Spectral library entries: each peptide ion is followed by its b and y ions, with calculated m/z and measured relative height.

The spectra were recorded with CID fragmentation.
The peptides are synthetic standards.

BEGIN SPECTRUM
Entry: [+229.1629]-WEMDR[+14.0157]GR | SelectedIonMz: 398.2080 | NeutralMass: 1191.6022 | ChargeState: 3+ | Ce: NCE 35
175.119(8.0%) "y1"
201.632(74.0%) "y3++"
232.140(18.0%) "y2"
259.146(8.0%) "y4++"
324.666(100.0%) "y5++"
389.187(10.0%) "y6++"
402.257(5.0%) "y3"
416.250(15.0%) "b1"
481.242(8.0%) "b5++"
509.753(16.0%) "b6++"
517.284(24.0%) "y4"
545.292(80.0%) "b2"
648.325(1.0%) "y5"
676.333(6.0%) "b3"
791.360(28.0%) "b4"
END SPECTRUM

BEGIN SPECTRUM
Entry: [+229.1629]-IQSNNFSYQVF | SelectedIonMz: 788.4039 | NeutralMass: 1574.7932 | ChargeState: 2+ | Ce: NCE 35
393.213(20.0%) "y3"
471.313(20.0%) "b2"
643.309(20.0%) "y5"
672.388(20.0%) "b4"
933.499(100.0%) "b6"
1020.531(80.0%) "b7"
1183.594(100.0%) "b8"
1311.653(60.0%) "b9"
END SPECTRUM

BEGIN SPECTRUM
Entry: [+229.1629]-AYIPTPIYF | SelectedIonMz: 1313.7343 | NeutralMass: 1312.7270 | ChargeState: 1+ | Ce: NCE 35
464.271(41.0%) "b2"
539.286(13.0%) "y4"
577.355(100.0%) "b3"
674.407(3.0%) "b4"
737.387(28.0%) "y6"
775.455(50.0%) "b5"
850.471(9.0%) "y7"
872.508(1.0%) "b6"
985.592(38.0%) "b7"
1013.534(3.0%) "y8"
1148.655(75.0%) "b8"
END SPECTRUM

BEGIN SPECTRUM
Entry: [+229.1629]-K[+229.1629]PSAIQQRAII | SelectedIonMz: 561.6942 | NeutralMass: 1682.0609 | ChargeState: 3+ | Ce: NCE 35
294.218(75.8%) "b1++"
386.260(18.2%) "b3++"
421.779(24.2%) "b4++"
456.785(100.0%) "y8++"
472.324(6.1%) "y4"
478.321(24.2%) "b5++"
542.350(27.3%) "b6++"
587.428(33.3%) "b1"
600.383(9.1%) "y5"
606.379(15.1%) "b7++"
684.481(6.1%) "b2"
719.948(6.1%) "b9++"
728.441(27.3%) "y6"
776.490(12.1%) "b10++"
841.525(15.1%) "y7"
842.550(9.1%) "b4"
912.562(9.1%) "y8"
955.634(3.0%) "b5"
999.595(6.1%) "y9"
1096.647(63.6%) "y10"
END SPECTRUM

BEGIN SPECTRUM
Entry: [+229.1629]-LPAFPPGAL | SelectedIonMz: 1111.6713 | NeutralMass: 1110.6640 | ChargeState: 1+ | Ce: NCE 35
343.254(10.0%) "b1"
357.213(2.0%) "y4"
440.307(3.0%) "b2"
454.266(47.0%) "y5"
511.344(19.0%) "b3"
601.334(7.0%) "y6"
658.413(100.0%) "b4"
755.465(7.0%) "b5"
769.424(48.0%) "y8"
909.540(4.0%) "b7"
980.577(27.0%) "b8"
END SPECTRUM

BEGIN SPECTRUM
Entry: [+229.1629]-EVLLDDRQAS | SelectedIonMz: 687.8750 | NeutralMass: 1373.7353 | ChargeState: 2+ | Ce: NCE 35
359.213(14.0%) "b1"
458.281(14.0%) "b2"
459.238(3.0%) "y8++"
461.247(28.0%) "y4"
535.806(12.0%) "b7++"
571.365(29.0%) "b3"
576.274(90.0%) "y5"
599.835(11.0%) "b8++"
635.354(25.0%) "b9++"
799.476(100.0%) "b5"
804.385(6.0%) "y7"
914.503(27.0%) "b6"
917.469(9.0%) "y8"
1016.537(9.0%) "y9"
END SPECTRUM

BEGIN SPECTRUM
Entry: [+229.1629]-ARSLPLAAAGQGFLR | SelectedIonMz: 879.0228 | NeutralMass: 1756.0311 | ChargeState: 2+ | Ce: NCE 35
301.207(9.3%) "b1"
435.271(2.3%) "y3"
457.308(23.3%) "b2"
469.803(2.3%) "b7++"
492.293(14.0%) "y4"
505.321(7.0%) "b8++"
540.840(14.0%) "b9++"
544.340(14.0%) "b3"
569.351(9.3%) "b10++"
607.356(4.7%) "y12++"
620.352(7.0%) "y5"
633.380(34.9%) "b11++"
657.424(32.6%) "b4"
661.891(81.4%) "b12++"
677.373(14.0%) "y6"
728.923(16.3%) "y14++"
735.425(100.0%) "b13++"
748.410(14.0%) "y7"
791.967(65.1%) "b14++"
819.447(16.3%) "y8"
867.561(7.0%) "b6"
890.484(14.0%) "y9"
938.598(20.9%) "b7"
1003.568(4.7%) "y10"
1009.636(18.6%) "b8"
1080.673(18.6%) "b9"
1100.621(95.4%) "y11"
1137.694(18.6%) "b10"
1213.705(37.2%) "y12"
1265.753(20.9%) "b11"
1300.737(69.8%) "y13"
1322.774(11.6%) "b12"
1456.838(2.3%) "y14"
1469.843(14.0%) "b13"
1582.927(62.8%) "b14"
END SPECTRUM

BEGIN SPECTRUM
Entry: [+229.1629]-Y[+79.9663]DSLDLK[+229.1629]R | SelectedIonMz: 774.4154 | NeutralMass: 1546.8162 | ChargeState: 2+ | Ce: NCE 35
473.200(7.0%) "b1"
480.806(7.0%) "y6++"
532.377(7.0%) "y2"
538.319(1.0%) "y7++"
588.227(71.0%) "b2"
645.461(100.0%) "y3"
675.259(3.0%) "b3"
687.360(18.0%) "b7++"
760.488(10.0%) "y4"
788.343(4.0%) "b4"
873.572(4.0%) "y5"
903.370(92.0%) "b5"
960.604(59.0%) "y6"
1016.454(5.0%) "b6"
1075.631(5.0%) "y7"
1373.712(10.0%) "b7"
END SPECTRUM

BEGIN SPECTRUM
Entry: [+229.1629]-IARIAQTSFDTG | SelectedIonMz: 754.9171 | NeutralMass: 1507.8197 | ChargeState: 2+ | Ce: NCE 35
343.254(1.0%) "b1"
441.790(1.0%) "b6++"
492.314(2.0%) "b7++"
535.830(5.0%) "b8++"
570.393(1.0%) "b3"
609.364(5.0%) "b9++"
666.877(100.0%) "b10++"
683.477(1.0%) "b4"
717.401(12.0%) "b11++"
882.572(3.0%) "b6"
983.620(2.0%) "b7"
1070.652(2.0%) "b8"
1166.580(2.0%) "y11"
1217.720(1.0%) "b9"
1332.747(1.0%) "b10"
END SPECTRUM